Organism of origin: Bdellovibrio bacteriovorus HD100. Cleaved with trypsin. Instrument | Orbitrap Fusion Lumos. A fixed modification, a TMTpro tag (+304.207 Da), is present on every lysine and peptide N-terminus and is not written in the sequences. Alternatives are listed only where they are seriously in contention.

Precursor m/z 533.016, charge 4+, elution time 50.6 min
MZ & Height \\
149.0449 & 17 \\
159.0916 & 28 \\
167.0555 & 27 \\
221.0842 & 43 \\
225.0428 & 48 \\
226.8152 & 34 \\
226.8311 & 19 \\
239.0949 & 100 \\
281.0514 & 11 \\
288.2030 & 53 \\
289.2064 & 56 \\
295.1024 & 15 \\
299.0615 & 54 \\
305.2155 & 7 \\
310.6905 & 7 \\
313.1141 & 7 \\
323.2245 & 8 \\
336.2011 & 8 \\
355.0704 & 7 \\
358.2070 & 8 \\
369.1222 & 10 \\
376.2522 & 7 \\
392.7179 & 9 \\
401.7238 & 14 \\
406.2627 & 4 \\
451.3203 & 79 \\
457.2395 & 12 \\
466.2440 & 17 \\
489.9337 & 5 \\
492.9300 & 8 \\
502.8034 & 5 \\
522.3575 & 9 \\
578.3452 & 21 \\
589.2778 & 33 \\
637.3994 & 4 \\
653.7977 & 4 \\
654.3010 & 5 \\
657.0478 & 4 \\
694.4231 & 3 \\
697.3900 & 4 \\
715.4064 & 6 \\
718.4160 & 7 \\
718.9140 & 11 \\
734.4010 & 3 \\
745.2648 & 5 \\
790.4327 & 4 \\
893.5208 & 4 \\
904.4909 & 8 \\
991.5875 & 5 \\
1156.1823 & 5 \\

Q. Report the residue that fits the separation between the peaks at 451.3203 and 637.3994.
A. They sit 186.0791 apart, and that matches tryptophan (W) (residue mass 186.0793).

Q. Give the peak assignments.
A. y1 +K (451.3203), y2 +W (637.3994), y3 +G (694.4231), b1 +T (406.2627), b3 +TA (578.3452), b4 +H (715.4064), b4++ (358.2070), b5++ +S (401.7238), b6++ +E (466.2440), b8++ +MD (589.2778), b9++ +E (653.7977), y2-NH3++ (310.6905), b4-H2O (697.3900), b5-H2O++ (392.7179), b6-H2O++ (457.2395), immonium W (159.0916), whole tag (305.2155), b9++ isotope (654.3010)

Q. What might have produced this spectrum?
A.
1. TTAHSEMDEEGWK: 99%